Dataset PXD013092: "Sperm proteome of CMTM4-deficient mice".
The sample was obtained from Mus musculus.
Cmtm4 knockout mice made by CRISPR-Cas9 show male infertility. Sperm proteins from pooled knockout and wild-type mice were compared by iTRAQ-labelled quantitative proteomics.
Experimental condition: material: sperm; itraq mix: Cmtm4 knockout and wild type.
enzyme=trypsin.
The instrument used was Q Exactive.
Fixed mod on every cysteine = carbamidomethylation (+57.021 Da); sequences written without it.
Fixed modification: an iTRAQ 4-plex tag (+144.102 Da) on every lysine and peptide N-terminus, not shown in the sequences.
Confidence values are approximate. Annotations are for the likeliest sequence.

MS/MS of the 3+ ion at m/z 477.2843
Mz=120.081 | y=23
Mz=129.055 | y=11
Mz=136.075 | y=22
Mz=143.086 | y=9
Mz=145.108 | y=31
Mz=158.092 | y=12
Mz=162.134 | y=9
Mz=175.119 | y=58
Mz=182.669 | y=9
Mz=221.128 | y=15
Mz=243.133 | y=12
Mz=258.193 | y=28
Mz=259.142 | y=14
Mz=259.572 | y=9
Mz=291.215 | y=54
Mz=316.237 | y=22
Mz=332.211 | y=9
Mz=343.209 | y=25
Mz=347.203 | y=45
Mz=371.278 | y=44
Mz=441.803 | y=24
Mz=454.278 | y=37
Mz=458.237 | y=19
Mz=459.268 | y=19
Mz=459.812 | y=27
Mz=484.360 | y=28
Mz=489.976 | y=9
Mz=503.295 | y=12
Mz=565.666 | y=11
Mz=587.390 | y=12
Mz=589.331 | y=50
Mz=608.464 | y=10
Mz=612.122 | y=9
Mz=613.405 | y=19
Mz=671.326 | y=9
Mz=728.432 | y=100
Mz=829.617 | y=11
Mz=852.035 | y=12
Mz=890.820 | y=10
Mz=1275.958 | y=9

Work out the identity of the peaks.
intact tag: 145.108
y1-NH3+: 158.092
y1+: 175.119
internal IE: 243.133
b1+: 258.193
y2-NH3+: 259.142
y3+: 347.203
b2+: 371.278
y4-H2O+: 458.237
b3+: 484.360
y5+: 589.331
b4+: 613.405
b5+: 728.432

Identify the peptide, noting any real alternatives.
IIIEDLLEATR (99%)